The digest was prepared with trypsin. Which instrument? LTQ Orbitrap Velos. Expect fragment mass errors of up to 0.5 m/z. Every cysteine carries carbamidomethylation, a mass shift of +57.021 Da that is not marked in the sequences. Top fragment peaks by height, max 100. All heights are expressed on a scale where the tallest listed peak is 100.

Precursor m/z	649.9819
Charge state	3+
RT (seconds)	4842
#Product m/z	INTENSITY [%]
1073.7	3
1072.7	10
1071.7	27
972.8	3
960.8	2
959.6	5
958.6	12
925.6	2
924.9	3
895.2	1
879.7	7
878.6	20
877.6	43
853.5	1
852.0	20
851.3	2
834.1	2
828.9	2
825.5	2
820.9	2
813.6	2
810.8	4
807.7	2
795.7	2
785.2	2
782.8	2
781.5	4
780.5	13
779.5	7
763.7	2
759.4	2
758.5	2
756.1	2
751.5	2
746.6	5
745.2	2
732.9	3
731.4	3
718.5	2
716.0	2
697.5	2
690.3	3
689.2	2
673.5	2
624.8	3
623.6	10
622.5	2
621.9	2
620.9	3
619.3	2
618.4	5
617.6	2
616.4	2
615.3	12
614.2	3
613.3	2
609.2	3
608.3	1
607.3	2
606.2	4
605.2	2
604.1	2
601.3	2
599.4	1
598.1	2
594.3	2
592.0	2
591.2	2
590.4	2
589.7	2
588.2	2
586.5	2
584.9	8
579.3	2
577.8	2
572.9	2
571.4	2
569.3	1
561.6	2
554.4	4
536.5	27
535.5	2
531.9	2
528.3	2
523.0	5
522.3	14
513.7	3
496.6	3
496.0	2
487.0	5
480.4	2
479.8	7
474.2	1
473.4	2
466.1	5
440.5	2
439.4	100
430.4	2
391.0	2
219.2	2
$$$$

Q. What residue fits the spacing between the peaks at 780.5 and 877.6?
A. Gap of 97.1 observed, consistent with residue mass 97.1 for proline (P).

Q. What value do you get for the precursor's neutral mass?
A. 1946.924 Da, calculated as (m/z − 1.00728) × 3.

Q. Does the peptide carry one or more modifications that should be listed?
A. No reportable modification.

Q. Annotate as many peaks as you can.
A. 439.4 y7²⁺ or y3-H2O | 479.8 b8²⁺ | 496.0 y8²⁺ | 554.4 y4 | 584.9 b10²⁺ | 746.6 b13²⁺ | 780.5 y6 | 781.5 y6 13C | 877.6 y7 | 878.6 y7 13C | 958.6 b8 | 959.6 b8 13C | 1071.7 b9 or y9-H2O

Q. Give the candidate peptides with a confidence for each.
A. VFAECHDVIPPEPFYK
Assignment confidence: firm

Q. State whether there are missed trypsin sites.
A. Missed cleavages: none.

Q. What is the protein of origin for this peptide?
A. Mucin-5AC (A0A8V1A049), residues 415 to 430.

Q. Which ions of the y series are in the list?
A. y4, y6, y7 and y8.